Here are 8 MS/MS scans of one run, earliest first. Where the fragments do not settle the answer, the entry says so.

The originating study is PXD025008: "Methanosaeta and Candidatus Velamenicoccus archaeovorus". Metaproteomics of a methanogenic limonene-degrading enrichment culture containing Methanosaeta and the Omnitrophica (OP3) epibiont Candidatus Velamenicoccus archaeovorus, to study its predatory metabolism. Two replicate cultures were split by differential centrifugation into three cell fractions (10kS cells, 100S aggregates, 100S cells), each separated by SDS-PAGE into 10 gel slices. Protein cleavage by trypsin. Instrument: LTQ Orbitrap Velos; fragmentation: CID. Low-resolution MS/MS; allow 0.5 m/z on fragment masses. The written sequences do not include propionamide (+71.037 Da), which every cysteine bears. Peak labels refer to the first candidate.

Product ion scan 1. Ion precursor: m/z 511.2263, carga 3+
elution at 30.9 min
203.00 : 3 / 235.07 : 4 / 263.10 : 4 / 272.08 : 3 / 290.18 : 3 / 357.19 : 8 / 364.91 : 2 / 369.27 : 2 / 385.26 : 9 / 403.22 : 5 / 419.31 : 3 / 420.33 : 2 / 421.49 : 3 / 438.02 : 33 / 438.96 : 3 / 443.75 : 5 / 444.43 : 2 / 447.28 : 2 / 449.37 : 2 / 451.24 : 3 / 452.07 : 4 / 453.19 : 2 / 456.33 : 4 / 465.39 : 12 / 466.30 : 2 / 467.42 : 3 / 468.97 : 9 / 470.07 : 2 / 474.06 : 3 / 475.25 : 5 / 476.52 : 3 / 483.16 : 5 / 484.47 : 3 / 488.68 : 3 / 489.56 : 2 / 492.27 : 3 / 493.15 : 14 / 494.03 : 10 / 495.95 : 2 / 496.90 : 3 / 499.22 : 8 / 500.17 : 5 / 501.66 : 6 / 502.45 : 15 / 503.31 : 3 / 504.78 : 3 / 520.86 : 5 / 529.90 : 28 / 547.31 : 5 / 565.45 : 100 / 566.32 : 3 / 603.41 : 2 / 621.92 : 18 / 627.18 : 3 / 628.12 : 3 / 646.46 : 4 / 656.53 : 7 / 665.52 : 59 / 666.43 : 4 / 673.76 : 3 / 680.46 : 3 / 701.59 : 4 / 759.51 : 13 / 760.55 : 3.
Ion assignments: 369.27: y3 +GHR, 465.39: y8^2+, 529.90: y9^2+ +E, 565.45: y10^2+ +A, 621.92: y11^2+ +L, 665.52: y12^2+ +S, 203.00: b2 +SD, 290.18: b3 +S, 403.22: b4 +L, 438.02: y12-H2O^3+, 385.26: b4-H2O
Putative IDs:
* SDSLAESNPMMGHR (very high)
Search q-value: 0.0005

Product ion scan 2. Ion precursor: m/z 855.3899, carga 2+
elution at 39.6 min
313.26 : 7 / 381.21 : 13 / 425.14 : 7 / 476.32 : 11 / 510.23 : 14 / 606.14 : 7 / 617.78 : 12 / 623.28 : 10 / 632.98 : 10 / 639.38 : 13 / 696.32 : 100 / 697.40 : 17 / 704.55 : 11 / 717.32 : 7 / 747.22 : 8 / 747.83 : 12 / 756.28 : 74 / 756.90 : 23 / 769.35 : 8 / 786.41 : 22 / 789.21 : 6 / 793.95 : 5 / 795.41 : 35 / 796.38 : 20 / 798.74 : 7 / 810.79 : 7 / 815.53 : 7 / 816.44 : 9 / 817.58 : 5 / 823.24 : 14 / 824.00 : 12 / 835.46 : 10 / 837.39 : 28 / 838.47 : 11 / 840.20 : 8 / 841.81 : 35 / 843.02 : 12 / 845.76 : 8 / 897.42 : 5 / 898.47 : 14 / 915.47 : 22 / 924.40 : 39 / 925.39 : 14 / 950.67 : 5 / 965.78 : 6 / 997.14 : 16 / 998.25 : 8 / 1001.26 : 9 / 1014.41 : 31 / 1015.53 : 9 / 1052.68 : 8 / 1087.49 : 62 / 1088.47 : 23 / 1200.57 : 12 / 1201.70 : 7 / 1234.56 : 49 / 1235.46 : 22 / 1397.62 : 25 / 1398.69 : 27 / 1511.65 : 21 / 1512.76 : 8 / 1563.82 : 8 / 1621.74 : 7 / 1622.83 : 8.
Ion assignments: 381.21: y3 +AYK, 510.23: y4 +E, 639.38: y5 +E, 696.32: y6 +G, 795.41: y7 +V, 924.40: y8 +E, 1087.49: y9 +Y, 1234.56: y10 +M(+15.99), 617.78: y10^2+, 1397.62: y11 +Y, 1511.65: y12 +N, 756.28: y12^2+, 313.26: b3 +VVN, 476.32: b4 +Y, 623.28: b5 +M(+15.99), 786.41: b6 +Y, 915.47: b7 +E, 1014.41: b8 +V, 1200.57: b10 +GE, 1563.82: b13 +EAY, 606.14: b5-NH3, 769.35: b6-NH3, 897.42: b7-H2O, 898.47: b7-NH3, 697.40: y6 M+1, 796.38: y7 M+1, 925.39: y8 M+1, 1015.53: b8 M+1, 1088.47: y9 M+1, 1201.70: b10 M+1, 1235.46: y10 M+1, 1398.69: y11 M+1, 1512.76: y12 M+1
Putative IDs:
* VVNYM(+15.99)YEVGEEAYK (very high)
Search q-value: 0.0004

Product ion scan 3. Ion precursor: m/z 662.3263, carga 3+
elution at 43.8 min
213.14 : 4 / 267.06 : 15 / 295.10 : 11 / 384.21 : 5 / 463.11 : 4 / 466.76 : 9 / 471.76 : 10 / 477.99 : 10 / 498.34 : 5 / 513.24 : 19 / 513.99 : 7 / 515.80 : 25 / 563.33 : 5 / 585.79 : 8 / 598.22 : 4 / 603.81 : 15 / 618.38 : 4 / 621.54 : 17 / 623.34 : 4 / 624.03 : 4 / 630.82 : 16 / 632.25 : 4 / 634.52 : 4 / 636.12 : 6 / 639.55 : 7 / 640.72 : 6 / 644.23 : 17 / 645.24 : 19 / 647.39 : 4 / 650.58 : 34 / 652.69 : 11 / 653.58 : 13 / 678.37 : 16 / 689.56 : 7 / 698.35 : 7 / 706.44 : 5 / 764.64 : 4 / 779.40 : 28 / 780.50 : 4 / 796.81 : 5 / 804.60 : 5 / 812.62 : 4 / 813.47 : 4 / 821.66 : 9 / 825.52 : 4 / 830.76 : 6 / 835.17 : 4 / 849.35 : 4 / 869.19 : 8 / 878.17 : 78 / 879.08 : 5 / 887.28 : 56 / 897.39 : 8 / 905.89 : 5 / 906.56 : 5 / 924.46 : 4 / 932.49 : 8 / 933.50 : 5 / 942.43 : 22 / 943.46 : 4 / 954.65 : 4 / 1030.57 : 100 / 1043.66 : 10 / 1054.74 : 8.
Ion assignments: 563.33: y4, 678.37: y5 +D, 779.40: y6 +T, 942.43: y7 +Y, 471.76: y7^2+, 887.28: y16^2+, 213.14: b2 +VI, 1043.66: b11, 603.81: b12^2+ +Y, 924.46: y7-H2O, 878.17: y16-H2O^2+, 477.99: b10-H2O^2+, 513.24: b11-H2O^2+, 780.50: y6 M+1
Putative IDs:
* VIIDNTSGATAYTDCTIR (high)
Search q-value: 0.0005

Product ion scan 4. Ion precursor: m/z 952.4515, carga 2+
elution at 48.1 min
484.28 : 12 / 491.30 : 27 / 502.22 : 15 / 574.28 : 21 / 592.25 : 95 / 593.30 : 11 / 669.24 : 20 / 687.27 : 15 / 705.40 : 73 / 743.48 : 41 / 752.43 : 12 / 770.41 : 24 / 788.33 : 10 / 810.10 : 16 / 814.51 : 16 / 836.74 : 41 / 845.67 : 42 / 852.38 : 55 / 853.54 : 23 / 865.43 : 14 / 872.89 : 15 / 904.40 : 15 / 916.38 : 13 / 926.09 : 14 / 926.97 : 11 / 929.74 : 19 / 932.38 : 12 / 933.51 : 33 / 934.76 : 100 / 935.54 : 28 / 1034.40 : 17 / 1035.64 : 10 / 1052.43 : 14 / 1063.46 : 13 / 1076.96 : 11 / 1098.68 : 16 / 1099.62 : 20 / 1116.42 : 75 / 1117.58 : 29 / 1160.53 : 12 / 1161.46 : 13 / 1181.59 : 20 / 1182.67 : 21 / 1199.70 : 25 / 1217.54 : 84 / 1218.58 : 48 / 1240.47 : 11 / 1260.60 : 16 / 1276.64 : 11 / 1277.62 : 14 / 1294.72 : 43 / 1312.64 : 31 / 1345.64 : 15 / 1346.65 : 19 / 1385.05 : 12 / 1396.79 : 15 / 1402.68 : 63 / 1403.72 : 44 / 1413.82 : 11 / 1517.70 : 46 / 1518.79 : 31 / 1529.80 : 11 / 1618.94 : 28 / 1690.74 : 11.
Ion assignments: 491.30: y4, 592.25: y5 +T, 705.40: y6 +I, 852.38: y7 +F, 1116.42: y9 +YT, 1217.54: y10 +T, 1345.64: y11 +Q, 1402.68: y12 +G, 1517.70: y13 +D, 1618.94: y14 +T, 810.10: y14^2+, 845.67: y15^2+ +A, 502.22: b5, 687.27: b7 +GQ, 788.33: b8 +T, 1052.43: b10 +YT, 1199.70: b11 +F, 1312.64: b12 +I, 1413.82: b13 +T, 574.28: y5-H2O, 484.28: b5-H2O, 669.24: b7-H2O, 770.41: b8-H2O, 933.51: b9-H2O, 1034.40: b10-H2O, 1181.59: b11-H2O, 1182.67: b11-NH3, 1294.72: b12-H2O, 1396.79: b13-NH3, 593.30: y5 M+1, 853.54: y7 M+1, 1117.58: y9 M+1, 1218.58: y10 M+1, 1403.72: y12 M+1, 1518.79: y13 M+1
Putative IDs:
* LTATDGQTYTFITDNDK (very high)
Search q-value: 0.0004

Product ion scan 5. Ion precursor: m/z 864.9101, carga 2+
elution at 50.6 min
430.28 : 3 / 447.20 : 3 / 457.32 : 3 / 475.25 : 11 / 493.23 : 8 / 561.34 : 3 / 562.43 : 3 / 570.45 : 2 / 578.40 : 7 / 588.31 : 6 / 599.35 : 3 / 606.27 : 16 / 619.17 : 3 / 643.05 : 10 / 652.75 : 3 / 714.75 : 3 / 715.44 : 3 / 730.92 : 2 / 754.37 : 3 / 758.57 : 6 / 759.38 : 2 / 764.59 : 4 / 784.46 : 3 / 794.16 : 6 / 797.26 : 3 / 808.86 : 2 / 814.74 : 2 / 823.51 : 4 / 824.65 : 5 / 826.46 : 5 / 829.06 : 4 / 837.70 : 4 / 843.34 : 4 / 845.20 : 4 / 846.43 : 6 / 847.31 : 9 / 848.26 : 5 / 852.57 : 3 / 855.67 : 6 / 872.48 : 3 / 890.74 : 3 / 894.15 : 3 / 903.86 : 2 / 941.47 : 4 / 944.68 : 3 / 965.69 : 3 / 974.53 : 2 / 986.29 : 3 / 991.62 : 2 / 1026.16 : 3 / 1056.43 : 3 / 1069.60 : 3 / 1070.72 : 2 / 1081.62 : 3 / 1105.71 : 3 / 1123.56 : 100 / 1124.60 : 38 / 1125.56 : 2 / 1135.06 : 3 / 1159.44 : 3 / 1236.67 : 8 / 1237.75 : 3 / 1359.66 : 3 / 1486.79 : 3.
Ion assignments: 826.46: y8, 1123.56: y11 +PAE, 1236.67: y12 +I, 1486.79: y14 +SY, 493.23: b4, 447.20: y4-NH3, 475.25: b4-H2O, 578.40: a5, 606.27: y6 or b5, 1124.60: y11 M+1, 1237.75: y12 M+1
Putative IDs:
* EISYIPAEGYAAGEMK (high)
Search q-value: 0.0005

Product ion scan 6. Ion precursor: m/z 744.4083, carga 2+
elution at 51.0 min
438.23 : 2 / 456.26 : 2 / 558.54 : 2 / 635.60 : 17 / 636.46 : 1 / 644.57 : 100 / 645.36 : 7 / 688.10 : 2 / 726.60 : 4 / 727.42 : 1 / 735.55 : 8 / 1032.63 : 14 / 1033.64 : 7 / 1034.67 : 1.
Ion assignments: 1032.63: y9, 644.57: y12^2+ +PGT, 688.10: y13^2+ +S, 456.26: b5, 635.60: y12-H2O^2+, 438.23: b5-H2O, 735.55: prec-H2O^2+, 1033.64: y9 M+1
Putative IDs:
* LSPGTPESFNVLVK (low)

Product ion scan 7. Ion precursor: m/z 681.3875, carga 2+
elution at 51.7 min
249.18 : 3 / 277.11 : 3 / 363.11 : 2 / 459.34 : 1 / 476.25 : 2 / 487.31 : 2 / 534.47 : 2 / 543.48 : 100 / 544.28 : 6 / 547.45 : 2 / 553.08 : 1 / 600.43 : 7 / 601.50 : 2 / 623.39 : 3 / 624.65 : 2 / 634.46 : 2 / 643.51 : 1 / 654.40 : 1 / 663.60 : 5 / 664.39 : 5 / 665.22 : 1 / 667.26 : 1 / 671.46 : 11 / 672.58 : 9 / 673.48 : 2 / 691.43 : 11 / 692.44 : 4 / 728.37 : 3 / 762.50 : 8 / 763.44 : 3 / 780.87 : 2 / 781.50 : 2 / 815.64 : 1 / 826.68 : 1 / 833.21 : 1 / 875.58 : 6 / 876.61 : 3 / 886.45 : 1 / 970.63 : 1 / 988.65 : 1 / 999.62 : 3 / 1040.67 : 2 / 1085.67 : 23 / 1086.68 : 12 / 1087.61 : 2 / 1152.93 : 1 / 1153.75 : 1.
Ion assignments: 476.25: y4, 634.46: y6 +SA, 691.43: y7 +G, 762.50: y8 +A, 875.58: y9 +I, 1085.67: y11 +PI, 543.48: y11^2+, 277.11: b2 +LY, 600.43: b5 +PII, 671.46: b6 +A, 728.37: b7 +G, 999.62: b10 +SAL, 534.47: y11-H2O^2+, 249.18: a2, 601.50: b5 M+1, 692.44: y7 M+1, 763.44: y8 M+1, 876.61: y9 M+1, 1086.68: y11 M+1
Putative IDs:
* LYPIIAGSALTDK (very high)
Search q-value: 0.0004

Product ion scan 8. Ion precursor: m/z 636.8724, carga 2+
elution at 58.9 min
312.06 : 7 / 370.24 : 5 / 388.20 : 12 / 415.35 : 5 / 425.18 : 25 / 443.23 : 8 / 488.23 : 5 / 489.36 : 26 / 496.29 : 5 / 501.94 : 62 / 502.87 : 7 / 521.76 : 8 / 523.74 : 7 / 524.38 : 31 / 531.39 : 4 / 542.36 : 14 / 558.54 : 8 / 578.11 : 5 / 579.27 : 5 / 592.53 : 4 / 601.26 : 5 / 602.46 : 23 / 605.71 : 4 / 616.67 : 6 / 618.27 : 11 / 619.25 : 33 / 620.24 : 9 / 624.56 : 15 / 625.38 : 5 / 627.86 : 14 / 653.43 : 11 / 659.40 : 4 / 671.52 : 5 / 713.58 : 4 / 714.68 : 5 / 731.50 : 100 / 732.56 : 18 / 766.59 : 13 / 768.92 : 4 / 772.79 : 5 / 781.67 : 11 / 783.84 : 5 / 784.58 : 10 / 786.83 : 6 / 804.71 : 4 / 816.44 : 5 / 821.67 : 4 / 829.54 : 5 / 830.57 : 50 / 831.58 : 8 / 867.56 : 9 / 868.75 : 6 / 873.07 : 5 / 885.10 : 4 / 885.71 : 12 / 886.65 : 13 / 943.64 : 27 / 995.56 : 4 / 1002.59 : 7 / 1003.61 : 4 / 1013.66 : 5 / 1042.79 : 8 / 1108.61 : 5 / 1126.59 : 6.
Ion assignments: 388.20: y3 +QLK, 489.36: y4 +T, 602.46: y5 +I, 731.50: y6 +E, 830.57: y7 +V, 943.64: y8 +L, 1042.79: y9 +V, 443.23: b4, 542.36: b5 +V, 671.52: b6 +E, 784.58: b7 +I, 1013.66: b9 +TQ, 370.24: y3-H2O, 713.58: y6-H2O, 425.18: b4-H2O, 524.38: b5-H2O, 653.43: b6-H2O, 766.59: b7-H2O, 867.56: b8-H2O, 995.56: b9-H2O, 1108.61: b10-H2O, 415.35: a4, 627.86: prec-H2O^2+, 732.56: y6 M+1, 831.58: y7 M+1, 868.75: b8-H2O M+1
Putative IDs:
* ETVLVEITQLK (very high)
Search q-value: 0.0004